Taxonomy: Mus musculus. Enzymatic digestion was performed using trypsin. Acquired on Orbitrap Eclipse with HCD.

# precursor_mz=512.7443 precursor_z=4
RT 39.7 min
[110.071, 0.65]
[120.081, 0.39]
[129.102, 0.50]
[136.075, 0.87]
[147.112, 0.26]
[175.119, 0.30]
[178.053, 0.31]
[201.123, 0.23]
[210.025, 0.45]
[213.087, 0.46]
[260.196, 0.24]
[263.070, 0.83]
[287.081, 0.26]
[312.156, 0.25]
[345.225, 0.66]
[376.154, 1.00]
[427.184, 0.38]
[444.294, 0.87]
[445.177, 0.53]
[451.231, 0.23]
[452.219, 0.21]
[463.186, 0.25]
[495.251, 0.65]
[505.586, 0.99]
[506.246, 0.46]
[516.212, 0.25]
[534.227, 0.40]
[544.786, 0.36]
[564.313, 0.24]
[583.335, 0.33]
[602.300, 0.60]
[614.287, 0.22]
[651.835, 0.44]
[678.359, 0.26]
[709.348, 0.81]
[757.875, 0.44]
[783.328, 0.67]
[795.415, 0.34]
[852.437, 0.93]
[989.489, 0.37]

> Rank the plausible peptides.
M[Oxidation]DISAPDVDVHGPDWHLK (confident)

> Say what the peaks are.
110.071 immonium H, 129.102 y1-H2O, 147.112 y1, 201.123 int IS, 213.087 int PD, 260.196 y2, 263.070 b2, 312.156 b3-CH4SO, 376.154 b3, 427.184 int PDVD, 445.177 b4-H2O, 451.231 int VDVH, 463.186 b4, 495.251 y8++, 505.586 y13+++, 516.212 b5-H2O, 534.227 b5, 544.786 y9++, 583.335 y4, 602.300 y10++, 651.835 y11++, 709.348 y12++, 757.875 y13++, 795.415 y6, 852.437 y7, 989.489 y8

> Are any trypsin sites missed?
Zero missed sites.

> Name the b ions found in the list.
b2, b3, b4 and b5.

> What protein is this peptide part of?
AHNAK nucleoprotein (Ahnak, E9Q616), residues 3948 to 3965.